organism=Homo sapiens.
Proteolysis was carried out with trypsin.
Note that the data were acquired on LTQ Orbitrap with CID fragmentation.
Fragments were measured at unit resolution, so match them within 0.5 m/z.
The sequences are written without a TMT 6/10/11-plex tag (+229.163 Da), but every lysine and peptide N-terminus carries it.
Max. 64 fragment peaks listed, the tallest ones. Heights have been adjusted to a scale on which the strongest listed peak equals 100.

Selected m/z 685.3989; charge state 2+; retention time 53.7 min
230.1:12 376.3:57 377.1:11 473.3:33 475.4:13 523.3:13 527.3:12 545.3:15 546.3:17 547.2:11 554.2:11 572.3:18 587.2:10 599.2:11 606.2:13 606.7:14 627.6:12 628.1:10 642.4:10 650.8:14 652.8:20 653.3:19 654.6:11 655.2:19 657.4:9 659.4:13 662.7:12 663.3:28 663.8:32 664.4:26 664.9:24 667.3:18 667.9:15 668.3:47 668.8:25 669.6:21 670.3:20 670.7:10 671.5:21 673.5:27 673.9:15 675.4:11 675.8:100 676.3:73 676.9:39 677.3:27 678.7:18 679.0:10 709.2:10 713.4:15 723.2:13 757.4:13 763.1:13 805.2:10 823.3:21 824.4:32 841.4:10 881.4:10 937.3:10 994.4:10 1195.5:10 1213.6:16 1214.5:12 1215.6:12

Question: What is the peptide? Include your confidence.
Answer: MQTAYGIK
Confidence: highly likely, 90%
Lower-ranked matches: none

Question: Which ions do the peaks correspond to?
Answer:
376.3,y1
546.3,y3
824.4,b5
994.4,b7
572.3,b3-H2O
881.4,b6 or y6
676.3,parent-H2O 2+
377.1,y1 isotope